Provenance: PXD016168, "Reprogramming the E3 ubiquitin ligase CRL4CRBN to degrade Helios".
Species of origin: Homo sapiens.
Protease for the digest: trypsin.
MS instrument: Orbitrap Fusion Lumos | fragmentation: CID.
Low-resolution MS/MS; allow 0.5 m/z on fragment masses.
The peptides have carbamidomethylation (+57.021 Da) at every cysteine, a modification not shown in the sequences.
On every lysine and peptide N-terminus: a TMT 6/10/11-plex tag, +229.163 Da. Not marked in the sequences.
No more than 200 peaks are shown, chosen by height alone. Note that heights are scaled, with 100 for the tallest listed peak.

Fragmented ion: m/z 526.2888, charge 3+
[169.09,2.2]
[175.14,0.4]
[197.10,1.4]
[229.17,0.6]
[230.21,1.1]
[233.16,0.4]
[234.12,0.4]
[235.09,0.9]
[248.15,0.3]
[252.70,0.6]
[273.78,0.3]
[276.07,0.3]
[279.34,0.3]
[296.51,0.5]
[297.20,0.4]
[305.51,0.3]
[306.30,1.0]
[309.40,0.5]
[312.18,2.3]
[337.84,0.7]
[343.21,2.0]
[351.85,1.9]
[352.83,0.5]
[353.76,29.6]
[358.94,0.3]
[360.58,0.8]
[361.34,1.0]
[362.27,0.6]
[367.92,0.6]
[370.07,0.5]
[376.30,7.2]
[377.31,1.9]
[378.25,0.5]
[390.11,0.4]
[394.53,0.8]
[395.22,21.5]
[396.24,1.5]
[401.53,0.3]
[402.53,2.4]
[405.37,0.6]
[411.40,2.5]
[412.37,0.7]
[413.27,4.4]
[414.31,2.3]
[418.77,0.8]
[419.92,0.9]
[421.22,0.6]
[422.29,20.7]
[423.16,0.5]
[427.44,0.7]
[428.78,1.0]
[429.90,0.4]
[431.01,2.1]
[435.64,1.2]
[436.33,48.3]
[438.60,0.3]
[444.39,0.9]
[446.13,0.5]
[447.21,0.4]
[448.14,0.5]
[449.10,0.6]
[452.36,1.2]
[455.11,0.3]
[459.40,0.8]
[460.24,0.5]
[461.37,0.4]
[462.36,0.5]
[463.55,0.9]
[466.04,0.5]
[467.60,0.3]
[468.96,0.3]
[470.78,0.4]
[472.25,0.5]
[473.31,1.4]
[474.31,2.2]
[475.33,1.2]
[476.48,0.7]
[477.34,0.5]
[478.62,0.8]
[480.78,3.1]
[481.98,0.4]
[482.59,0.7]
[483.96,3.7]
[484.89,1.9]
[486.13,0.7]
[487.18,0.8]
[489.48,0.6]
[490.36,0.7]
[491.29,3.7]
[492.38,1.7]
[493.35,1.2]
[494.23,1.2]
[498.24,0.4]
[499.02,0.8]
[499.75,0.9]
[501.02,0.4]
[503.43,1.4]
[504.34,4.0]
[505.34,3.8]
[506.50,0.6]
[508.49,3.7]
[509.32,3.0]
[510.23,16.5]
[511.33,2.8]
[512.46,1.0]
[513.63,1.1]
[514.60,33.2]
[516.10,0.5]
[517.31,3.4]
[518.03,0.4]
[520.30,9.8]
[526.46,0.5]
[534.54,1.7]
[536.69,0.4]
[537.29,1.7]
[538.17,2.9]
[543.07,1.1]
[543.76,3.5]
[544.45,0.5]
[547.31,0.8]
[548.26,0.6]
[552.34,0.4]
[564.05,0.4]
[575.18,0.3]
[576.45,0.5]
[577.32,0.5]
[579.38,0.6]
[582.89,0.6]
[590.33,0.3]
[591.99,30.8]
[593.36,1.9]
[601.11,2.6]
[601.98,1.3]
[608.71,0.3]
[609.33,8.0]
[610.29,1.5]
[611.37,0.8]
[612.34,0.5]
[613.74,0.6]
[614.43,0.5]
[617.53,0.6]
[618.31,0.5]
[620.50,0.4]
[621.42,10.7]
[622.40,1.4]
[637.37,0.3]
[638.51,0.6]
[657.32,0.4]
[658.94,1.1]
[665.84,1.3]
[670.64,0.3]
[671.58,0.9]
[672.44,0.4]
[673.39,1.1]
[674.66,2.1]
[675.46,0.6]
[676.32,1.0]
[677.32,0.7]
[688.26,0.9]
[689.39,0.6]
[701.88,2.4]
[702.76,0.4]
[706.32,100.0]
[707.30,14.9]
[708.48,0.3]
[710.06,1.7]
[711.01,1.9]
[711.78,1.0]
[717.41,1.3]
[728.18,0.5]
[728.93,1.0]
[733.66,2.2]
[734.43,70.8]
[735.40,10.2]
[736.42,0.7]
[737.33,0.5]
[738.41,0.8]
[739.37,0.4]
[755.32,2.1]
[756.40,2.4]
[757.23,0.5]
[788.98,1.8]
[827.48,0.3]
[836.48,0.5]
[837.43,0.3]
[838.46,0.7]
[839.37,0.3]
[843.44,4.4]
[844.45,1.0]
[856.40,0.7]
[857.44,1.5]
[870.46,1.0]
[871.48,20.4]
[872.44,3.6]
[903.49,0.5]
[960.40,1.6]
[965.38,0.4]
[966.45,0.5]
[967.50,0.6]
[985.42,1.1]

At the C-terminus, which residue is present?
R, arginine.

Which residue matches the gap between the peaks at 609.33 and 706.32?
Taking the difference yields 96.99, in agreement with proline (P), residue mass 97.05.

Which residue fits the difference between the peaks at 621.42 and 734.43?
Between the peaks lies a gap of 113.01, matching leucine or isoleucine (L/I), for which the residue mass is 113.08.

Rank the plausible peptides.
LMFLHPVDYGR - confident

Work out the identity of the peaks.
m/z 353.76: y6 2+
m/z 395.22: y3
m/z 396.24: y3 iso1
m/z 413.27: y7-H2O 2+
m/z 422.29: y7 2+
m/z 436.33: b5 2+
m/z 474.31: b2
m/z 510.23: y4
m/z 511.33: y4 iso1
m/z 520.30: precursor-H2O 3+
m/z 591.99: b8 2+
m/z 609.33: y5
m/z 610.29: y5 iso1
m/z 621.42: b3
m/z 622.40: b3 iso1
m/z 701.88: b10 2+
m/z 706.32: y6
m/z 707.30: y6 iso1
m/z 734.43: b4
m/z 735.40: b4 iso1
m/z 843.44: y7
m/z 844.45: y7 iso1
m/z 871.48: b5
m/z 872.44: b5 iso1